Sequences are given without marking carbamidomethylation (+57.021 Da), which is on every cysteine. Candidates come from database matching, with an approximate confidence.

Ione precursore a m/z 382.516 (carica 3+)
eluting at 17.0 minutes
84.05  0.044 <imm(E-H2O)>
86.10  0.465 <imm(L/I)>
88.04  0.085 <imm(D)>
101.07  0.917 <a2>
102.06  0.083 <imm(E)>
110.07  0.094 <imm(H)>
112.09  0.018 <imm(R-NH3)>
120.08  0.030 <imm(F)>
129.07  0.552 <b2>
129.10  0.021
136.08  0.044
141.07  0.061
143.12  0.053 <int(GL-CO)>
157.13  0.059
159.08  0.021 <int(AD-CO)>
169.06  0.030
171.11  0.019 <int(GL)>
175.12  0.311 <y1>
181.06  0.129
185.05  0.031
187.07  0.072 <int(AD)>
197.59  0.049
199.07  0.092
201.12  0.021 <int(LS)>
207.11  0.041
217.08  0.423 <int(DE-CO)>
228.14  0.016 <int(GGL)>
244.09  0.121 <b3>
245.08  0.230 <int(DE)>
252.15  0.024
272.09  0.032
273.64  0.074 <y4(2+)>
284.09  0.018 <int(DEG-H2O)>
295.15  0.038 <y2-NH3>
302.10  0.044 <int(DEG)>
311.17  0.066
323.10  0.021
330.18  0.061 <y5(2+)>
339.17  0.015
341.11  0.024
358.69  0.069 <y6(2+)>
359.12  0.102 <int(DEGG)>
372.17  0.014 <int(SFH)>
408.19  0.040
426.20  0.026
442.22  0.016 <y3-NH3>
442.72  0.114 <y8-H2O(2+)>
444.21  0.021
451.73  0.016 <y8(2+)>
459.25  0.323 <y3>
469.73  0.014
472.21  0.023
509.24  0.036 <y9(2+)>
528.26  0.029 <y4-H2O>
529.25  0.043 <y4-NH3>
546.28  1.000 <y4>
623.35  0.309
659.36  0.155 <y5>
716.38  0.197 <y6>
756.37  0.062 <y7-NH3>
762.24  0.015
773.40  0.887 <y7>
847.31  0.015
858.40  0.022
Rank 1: GADEGGLSFHR 0.99
Modified residues: none; Theoretical neutral mass: 1144.5261 Da; Bonds covered: 8 of 10

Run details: Sampled organism(s): Sordaria macrospora. Digestion protease: trypsin.